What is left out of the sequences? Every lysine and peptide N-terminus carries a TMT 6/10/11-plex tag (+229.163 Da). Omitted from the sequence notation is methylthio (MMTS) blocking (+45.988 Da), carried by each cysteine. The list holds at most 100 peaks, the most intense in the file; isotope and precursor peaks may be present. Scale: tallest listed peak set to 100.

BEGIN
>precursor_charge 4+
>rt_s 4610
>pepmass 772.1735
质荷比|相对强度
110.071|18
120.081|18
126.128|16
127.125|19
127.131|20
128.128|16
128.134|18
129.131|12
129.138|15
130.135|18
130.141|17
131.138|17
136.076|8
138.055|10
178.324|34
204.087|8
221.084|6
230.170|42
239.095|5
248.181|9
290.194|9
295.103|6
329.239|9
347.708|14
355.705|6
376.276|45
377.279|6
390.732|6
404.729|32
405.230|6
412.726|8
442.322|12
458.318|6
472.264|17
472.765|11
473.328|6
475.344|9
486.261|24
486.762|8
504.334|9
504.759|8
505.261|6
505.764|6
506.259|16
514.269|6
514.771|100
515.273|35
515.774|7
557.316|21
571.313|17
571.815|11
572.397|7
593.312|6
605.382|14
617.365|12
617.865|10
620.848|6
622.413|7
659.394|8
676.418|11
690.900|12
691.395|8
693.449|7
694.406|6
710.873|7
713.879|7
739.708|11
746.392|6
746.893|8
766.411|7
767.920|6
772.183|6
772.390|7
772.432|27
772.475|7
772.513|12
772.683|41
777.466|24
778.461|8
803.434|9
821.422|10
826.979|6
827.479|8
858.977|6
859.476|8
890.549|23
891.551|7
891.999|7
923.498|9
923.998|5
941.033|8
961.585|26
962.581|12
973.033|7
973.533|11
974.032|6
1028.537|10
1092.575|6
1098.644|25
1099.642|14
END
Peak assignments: none made
Shortlist: unknown
Measured neutral mass: 3084.665 Da

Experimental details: The sample was obtained from Mus musculus. The sample: strain: C57BL/6J; material: quadriceps muscle; extract: TiO2 phosphopeptide enrichment (acetyl-lysine flow-through); sex: male; mixed groups: young, aged, aged + Corylin, pooled reference. Enzyme used for proteolysis: trypsin. MS used: Orbitrap Fusion Lumos.